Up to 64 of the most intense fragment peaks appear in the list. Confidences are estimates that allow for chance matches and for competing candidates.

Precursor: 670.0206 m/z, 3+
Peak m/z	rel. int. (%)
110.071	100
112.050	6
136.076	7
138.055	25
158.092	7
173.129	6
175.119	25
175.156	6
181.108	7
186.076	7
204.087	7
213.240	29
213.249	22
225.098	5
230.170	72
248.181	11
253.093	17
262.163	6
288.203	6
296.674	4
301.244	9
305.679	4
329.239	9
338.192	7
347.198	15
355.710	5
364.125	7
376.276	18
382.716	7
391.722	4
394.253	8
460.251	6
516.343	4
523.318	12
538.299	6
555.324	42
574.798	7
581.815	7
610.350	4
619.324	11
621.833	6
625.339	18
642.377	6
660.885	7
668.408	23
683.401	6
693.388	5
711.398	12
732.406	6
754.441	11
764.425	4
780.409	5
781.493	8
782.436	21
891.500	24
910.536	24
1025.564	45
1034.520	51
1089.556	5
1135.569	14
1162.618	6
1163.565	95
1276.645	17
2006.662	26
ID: (+229.16)-VGHSTAHDEIIPM(+15.99)SIR - high
Elemental formula: C83[13C]4H143N24[15N]O27S | Theoretical neutral mass: 2007.0410 Da | Matched intensity: 71% | Bonds covered: 12 of 15 | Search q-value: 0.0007 | Order not fixed by the main ion series: G2-H3, P12-S14
Fragment ions: [(175.12, "y1"), (288.20, "y2"), (619.32, "y5"), (732.41, "y6"), (1089.56, "y9"), (329.24, "b1"), (523.32, "b3"), (262.16, "b3^2"), (610.35, "b4"), (305.68, "b4^2"), (711.40, "b5"), (782.44, "b6"), (391.72, "b6^2"), (460.25, "b7^2"), (1034.52, "b8"), (1163.57, "b9"), (1276.65, "b10"), (158.09, "y1-NH3"), (555.32, "y5-CH4SO"), (668.41, "y6-CH4SO"), (781.49, "y7-CH4SO"), (910.54, "y8-CH4SO"), (1025.56, "y9-CH4SO"), (1162.62, "y10-CH4SO"), (296.67, "b4-H2O^2"), (693.39, "b5-H2O"), (347.20, "b5-H2O^2"), (764.43, "b6-H2O"), (382.72, "b6-H2O^2"), (301.24, "a1"), (683.40, "a5"), (754.44, "a6"), (1135.57, "a9"), (225.10, "int. HS"), (253.09, "int. HD"), (110.07, "Imm-H"), (230.17, "whole tag")]

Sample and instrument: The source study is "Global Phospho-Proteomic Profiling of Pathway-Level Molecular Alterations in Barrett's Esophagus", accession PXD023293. The sample comes from Homo sapiens. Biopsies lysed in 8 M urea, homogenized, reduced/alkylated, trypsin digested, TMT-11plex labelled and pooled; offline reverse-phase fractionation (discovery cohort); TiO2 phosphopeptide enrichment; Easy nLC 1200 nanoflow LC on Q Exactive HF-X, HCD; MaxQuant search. Conditions of this sample: material: esophageal biopsy; multiplexed: Barrett's esophagus, paired adjacent normal and non-Barrett's control biopsies. Digestion enzyme: trypsin. The peptides were measured on Q Exactive HF-X. Fragment m/z values are singly charged equivalents where a charge could be assigned, and as recorded otherwise.